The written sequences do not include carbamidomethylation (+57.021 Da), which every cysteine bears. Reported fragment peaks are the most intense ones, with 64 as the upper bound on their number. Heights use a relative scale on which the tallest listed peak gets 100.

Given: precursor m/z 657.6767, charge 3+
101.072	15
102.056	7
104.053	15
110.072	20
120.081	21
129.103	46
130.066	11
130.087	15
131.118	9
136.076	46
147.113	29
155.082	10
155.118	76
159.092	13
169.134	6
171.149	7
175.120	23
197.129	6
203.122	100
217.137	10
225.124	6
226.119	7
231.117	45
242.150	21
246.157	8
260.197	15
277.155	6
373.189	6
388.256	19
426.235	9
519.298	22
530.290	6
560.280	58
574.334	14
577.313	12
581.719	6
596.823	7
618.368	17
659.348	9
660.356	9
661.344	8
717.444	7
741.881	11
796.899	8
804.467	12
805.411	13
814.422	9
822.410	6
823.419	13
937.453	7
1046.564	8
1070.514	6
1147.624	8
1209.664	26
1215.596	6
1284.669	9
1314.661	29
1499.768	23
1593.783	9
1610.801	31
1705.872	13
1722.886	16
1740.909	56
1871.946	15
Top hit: VMLQTNHTNQSVVMGAIK
ID confidence: 99%
Theoretical neutral mass: 1970.0078 Da
Mass error: +0.3 ppm
Explained intensity: 53%
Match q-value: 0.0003
Source protein: AP complex subunit beta (Tb10.6k15.2500, Q38AG0)
Protein positions: 260-277
Precursor neutral mass: 1970.008 Da
Marked peaks:
101.072	15 immonium Q
102.056	7 ?
104.053	15 immonium M
110.072	20 immonium H
120.081	21 ?
129.103	46 y1-H2O
130.066	11 ?
130.087	15 y1-NH3
131.118	9 ?
136.076	46 ?
147.113	29 y1
155.082	10 ?
155.118	76 ?
159.092	13 ?
169.134	6 ?
171.149	7 ?
175.120	23 ?
197.129	6 ?
203.122	100 a2
217.137	10 ?
225.124	6 ?
226.119	7 ?
231.117	45 b2
242.150	21 int(LQ)
246.157	8 ?
260.197	15 y2
277.155	6 ?
373.189	6 int(MLQ)
388.256	19 y4
426.235	9 ?
519.298	22 y5
530.290	6 ?
560.280	58 ?
574.334	14 ?
577.313	12 ?
581.719	6 ?
596.823	7 ?
618.368	17 y6
659.348	9 ?
660.356	9 ?
661.344	8 ?
717.444	7 y7
741.881	11 y14-NH3++
796.899	8 ?
804.467	12 y8
805.411	13 y15-H2O++
814.422	9 y15++
822.410	6 ?
823.419	13 ?
937.453	7 ?
1046.564	8 y10
1070.514	6 ?
1147.624	8 y11
1209.664	26 ?
1215.596	6 ?
1284.669	9 y12
1314.661	29 ?
1499.768	23 y14
1593.783	9 ?
1610.801	31 y15-NH3
1705.872	13 ?
1722.886	16 y16-H2O
1740.909	56 y16
1871.946	15 y17

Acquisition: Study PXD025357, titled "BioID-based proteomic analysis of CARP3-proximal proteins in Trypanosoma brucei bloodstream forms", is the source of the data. Sample species: Trypanosoma brucei. Sample details: material: cells; time: bloodstream form. Proteolysis was carried out with trypsin. Instrument of acquisition: Q Exactive. Fragments with a clear isotope pattern were recalculated as singly charged ions.